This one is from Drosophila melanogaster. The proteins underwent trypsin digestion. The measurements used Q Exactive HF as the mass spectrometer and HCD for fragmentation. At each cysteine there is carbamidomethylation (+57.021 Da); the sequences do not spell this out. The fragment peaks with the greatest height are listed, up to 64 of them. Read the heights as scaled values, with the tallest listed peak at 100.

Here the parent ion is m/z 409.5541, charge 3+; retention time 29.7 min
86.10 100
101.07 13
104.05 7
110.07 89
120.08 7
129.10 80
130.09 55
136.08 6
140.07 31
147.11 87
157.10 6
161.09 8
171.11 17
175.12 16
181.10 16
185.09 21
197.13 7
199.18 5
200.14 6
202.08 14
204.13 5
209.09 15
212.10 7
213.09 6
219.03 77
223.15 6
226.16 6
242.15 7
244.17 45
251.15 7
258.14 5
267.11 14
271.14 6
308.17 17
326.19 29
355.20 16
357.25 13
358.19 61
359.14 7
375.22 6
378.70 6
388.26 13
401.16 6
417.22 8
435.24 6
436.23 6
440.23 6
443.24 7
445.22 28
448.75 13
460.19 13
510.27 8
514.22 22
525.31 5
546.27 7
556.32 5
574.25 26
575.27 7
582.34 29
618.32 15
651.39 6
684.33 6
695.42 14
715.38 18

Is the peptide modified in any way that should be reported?
No, none to report.

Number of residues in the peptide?
It contains 11 residues.

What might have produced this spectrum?
QTTSNLGHLQK
Probability: 0.99

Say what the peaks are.
ion	m/z
imm(L/I)	86.10
a1	101.07
imm(H)	110.07
y1-H2O	129.10
y1-NH3	130.09
y1	147.11
b2-H2O	212.10
b2-NH3	213.09
y2-NH3	258.14
LGH internal	308.17
y3	388.26
GHLQ internal	436.23
y8-NH3 2+	440.23
y8 2+	448.75
b5-H2O	514.22
y4	525.31
y5	582.34
b7-H2O	684.33
y6	695.42

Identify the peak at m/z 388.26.
The ion observed at m/z 388.26 is y3. It represents the last 3 residues (LQK), charge 1+.

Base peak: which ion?
m/z 86.10, ion imm(L/I), the immonium ion of leucine or isoleucine.

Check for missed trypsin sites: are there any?
No, none.

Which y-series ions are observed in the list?
y1, y3, y4, y5, y6 and y8.